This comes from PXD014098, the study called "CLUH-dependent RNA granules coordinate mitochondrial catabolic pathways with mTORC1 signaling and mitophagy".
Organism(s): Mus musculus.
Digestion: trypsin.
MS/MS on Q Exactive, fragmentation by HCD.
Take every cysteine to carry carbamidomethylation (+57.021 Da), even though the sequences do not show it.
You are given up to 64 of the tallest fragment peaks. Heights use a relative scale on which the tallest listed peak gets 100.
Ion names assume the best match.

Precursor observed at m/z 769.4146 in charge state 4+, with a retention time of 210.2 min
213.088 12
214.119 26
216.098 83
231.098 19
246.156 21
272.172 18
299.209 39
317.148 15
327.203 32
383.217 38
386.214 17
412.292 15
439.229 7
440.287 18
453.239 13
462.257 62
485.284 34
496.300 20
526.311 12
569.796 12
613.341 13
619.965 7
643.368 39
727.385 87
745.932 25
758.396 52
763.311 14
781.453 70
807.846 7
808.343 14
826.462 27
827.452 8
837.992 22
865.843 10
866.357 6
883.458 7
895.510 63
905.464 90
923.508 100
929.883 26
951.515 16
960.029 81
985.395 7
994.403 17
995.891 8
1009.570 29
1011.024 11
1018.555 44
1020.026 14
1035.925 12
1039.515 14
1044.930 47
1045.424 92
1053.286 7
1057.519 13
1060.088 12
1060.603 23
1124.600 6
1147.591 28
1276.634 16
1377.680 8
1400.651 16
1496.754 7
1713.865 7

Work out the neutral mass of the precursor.
The value is 3073.629 Da, the product of (m/z − 1.00728) and 4.

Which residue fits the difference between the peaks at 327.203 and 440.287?
With a residue mass of 113.084, leucine or isoleucine (L/I) matches the gap of 113.084.

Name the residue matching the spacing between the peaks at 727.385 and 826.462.
For a gap of 99.077, the match is valine (V), with residue mass 99.068.

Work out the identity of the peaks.
y2 +PR 272.172, y3 +N 386.214, y4 +V 485.284, y5 +Q 613.341, y6 +N 727.385, y7 +V 826.462, y8 +P 923.508, y8++ 462.257, y13++ 745.932, y14++ +A 781.453, y15++ +I 837.992, y16++ +D 895.510, y17++ +E 960.029, y18++ +V 1009.570, y19++ +T 1060.088, y20++ +E 1124.600, b3 +GVG 214.119, b4 +I 327.203, b5 +I 440.287, b11 1057.519, b14 +VED 1400.651, b20++ 1020.026, y17-NH3++ 951.515, b11-H2O 1039.515, b20-H2O++ 1011.024, a4 299.209, a5 412.292, int. ET-H2O 213.088, int. ET 231.098, int. PVNQ 439.229

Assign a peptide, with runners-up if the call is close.
GVGIISEGNETVEDIAARLNIPVNQVNPR (very high, 99%)

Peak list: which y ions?
y2, y3, y4, y5, y6, y7, y8, y13, y14, y15, y16, y17, y18, y19 and y20.